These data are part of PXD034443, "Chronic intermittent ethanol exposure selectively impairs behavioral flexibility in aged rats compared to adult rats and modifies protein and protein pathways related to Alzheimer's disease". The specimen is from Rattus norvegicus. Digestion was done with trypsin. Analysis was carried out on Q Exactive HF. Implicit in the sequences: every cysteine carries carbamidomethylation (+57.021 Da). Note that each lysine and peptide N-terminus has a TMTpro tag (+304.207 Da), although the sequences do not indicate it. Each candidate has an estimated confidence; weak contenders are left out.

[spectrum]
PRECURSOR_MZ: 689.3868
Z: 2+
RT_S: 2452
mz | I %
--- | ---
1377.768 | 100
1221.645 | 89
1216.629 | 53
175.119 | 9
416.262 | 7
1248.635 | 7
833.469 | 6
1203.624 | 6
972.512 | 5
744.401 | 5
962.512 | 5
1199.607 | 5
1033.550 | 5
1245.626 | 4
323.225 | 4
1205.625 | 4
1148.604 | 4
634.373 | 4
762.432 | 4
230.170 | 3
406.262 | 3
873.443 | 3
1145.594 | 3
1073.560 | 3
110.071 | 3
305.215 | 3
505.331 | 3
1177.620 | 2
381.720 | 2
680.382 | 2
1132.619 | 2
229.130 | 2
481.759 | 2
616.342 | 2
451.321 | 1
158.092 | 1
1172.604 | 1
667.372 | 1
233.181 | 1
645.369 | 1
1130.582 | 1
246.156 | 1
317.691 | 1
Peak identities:
ion	m/z
y1	175.119
y2	246.156
y4	416.262
y6	616.342
y7	744.401
y8	873.443
y9	972.512
b1	406.262
b2	505.331
b3	634.373
b4	762.432
b5	833.469
b6	962.512
b7	1033.550
b8	1132.619
y1-NH3	158.092
y2-NH3	229.130
precursor-H2O²⁺	680.382
precursor	1377.768
tag ion	305.215
Candidate sequences:
* TVEQAEAVAR | 99%
Modifications: only the fixed ones
Precursor error: +0.4 ppm
Matched intensity: 46%
Backbone bonds with an ion: 9 of 9
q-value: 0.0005
Cleavage: one end was not made by the enzyme